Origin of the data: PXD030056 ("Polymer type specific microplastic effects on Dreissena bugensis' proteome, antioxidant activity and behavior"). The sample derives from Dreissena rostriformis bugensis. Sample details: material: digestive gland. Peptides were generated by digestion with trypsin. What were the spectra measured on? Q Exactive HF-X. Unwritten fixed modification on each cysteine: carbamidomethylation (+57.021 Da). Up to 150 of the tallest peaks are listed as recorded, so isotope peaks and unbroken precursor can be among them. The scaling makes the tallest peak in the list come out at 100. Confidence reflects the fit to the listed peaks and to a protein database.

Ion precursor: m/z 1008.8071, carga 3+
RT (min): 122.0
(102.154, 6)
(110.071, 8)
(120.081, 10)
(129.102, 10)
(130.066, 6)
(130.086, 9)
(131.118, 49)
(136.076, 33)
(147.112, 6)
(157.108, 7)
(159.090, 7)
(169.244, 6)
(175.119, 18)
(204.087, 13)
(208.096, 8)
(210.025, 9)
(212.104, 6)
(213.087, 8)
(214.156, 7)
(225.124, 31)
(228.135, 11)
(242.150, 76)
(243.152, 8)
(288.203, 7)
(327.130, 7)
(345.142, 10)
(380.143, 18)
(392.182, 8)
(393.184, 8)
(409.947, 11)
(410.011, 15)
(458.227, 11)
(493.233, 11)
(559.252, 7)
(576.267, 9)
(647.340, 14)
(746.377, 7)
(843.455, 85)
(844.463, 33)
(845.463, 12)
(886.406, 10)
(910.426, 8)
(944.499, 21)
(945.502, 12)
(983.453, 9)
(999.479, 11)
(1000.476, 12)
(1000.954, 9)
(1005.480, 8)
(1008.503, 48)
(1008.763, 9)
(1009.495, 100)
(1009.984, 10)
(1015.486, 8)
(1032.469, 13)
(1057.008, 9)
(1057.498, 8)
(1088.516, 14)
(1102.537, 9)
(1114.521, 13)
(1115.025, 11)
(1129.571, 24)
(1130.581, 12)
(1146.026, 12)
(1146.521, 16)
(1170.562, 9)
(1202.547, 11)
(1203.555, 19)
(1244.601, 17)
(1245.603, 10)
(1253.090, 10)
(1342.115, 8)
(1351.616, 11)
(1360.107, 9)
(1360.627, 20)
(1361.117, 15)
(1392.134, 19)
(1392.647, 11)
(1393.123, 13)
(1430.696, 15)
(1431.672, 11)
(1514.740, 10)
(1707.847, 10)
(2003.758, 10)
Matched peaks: y1 175.119, y2 288.203, y5 647.340, y7 843.455, y8 944.499, y10 1129.571, y11 1244.601, y12 1430.696, y15++ 886.406, y18++ 1088.516, y19++ 1146.026, y20++ 1202.547, y23++ 1392.134, b2 242.150, b4 458.227, y1-H2O 157.108, y20-CH4SO++ 1170.562, b2-NH3 225.124, b23-H2O++ 1360.107, a2 214.156, internal QTD-H2O 327.130, internal QTD 345.142, internal TDY 380.143, internal DYI 392.182, imm. H 110.071, imm. Y 136.076, imm. W 159.090, b2 13C 243.152, y7 13C 844.463, y7 13C2 845.463, y8 13C 945.502, y10 13C 1130.581, y19++ 13C 1146.521, y11 13C 1245.603, y23++ 13C 1392.647
Interpretation: LQTDYIDLYQGHM[+15.9949]WDNATPVEETLR
How sure: firm
Runners-up: nothing close
Formula: C133H198N34O45S | Calculated mass: 3023.3971 Da | Error: +0.8 ppm | Bond coverage: 14 of 24 | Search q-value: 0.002 | Neutral mass: 3023.399 Da | Order taken from the database: L1-Q2, T3-D4, L8-Q10, G11-M13, N16-A17, P19-V20, E21-T23